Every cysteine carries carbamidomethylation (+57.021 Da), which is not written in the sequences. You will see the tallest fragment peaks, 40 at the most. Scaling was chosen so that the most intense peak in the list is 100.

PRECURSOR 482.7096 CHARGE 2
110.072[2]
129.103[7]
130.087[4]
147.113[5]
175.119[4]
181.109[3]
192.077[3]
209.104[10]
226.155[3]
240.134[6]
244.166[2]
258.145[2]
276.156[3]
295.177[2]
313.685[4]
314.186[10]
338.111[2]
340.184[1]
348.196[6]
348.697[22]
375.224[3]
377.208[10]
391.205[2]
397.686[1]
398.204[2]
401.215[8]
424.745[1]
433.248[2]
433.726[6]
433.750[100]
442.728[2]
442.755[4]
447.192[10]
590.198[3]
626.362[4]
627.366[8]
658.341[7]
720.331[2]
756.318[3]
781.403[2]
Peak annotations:
y1	147.11
y2	276.16
y3	375.22
y6	756.32
y7 2+	447.19
b2	209.10
b5	590.20
y1-H2O	129.10
y1-NH3	130.09
y2-H2O	258.15
y6-H3PO4	658.34
y7-H3PO4 2+	398.20
b7-H3PO4	720.33
a2	181.11
prec-H3PO4 2+	433.73
immonium H	110.07
Best hit: AHS[Phospho]VDVEK [0.99]
Mass error: -1.7 ppm; Backbone bonds with an ion: 5 of 7; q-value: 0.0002; Taxon: Homo sapiens

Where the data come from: Sample source (organism): Homo sapiens. The protease here was trypsin. The mass spectrometer used was Q Exactive HF, with HCD as the fragmentation method.